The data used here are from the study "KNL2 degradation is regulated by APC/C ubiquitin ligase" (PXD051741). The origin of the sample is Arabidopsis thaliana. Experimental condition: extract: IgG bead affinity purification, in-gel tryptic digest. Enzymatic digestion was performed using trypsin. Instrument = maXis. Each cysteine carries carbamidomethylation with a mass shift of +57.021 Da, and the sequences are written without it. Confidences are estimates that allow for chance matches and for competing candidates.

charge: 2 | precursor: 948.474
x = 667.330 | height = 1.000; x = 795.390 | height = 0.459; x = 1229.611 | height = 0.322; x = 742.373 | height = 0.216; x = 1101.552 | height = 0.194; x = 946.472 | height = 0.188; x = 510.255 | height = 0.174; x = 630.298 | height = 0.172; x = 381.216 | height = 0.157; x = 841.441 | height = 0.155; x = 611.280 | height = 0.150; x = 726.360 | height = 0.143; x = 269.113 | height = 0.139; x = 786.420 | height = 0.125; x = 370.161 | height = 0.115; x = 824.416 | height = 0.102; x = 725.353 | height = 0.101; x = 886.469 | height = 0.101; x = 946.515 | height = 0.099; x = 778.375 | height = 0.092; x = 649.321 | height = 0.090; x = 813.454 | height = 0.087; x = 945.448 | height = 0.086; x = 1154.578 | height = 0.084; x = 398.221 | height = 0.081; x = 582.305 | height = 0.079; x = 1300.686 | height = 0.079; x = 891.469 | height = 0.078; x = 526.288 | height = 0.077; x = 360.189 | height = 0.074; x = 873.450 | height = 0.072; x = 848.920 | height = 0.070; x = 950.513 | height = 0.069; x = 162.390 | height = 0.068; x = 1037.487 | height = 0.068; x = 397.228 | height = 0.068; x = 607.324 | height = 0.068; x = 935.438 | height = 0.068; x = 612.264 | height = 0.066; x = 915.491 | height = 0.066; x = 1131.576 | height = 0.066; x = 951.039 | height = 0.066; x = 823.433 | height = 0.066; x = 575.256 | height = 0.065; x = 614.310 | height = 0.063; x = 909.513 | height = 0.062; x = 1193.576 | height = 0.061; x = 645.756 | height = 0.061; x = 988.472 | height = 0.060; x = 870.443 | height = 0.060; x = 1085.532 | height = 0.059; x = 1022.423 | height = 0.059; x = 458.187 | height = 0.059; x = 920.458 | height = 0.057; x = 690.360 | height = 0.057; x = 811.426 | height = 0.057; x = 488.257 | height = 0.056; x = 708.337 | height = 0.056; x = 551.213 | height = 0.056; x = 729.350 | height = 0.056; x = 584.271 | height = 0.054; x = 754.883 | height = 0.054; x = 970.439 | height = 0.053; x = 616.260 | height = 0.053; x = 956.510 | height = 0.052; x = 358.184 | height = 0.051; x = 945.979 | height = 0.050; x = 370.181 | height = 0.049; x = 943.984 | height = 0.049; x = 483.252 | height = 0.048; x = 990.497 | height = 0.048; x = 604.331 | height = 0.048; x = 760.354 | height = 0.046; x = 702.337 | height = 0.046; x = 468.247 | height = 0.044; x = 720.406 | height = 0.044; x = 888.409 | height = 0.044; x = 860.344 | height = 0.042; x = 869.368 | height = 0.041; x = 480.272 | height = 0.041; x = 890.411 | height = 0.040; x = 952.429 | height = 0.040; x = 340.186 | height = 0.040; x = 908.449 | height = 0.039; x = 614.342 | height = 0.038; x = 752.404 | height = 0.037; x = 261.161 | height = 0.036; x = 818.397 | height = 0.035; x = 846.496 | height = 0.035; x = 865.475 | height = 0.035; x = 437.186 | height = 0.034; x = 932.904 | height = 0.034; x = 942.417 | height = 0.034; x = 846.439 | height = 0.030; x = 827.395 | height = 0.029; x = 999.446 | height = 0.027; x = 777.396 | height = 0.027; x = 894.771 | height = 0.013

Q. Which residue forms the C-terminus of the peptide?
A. Tyrosine, i.e. Y.

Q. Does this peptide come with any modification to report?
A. Yep: oxidation on M9.

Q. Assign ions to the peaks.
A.
269.113 y2
370.161 y3
483.252 y4
667.330 y6
795.390 y7
1154.578 y10
742.373 b7
841.441 b8
988.472 b9
1101.552 b10
1229.611 b11
649.321 y6-H2O
1037.487 y9-H2O
611.280 b6-H2O
612.264 b6-NH3
725.353 b7-NH3
823.433 b8-H2O
824.416 b8-NH3
488.257 internal-VM[Oxidation]IQ

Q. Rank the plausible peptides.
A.
1) ENISNAIVM[Oxidation]IQPSLTSY (prob. 99%)

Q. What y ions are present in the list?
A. y2, y3, y4, y6, y7 and y10.

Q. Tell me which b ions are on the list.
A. b7, b8, b9, b10 and b11.

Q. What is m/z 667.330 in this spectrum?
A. The signal at m/z 667.330 corresponds to y6, namely the last 6 residues (PSLTSY), charge 1+.

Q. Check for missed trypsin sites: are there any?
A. The peptide contains none.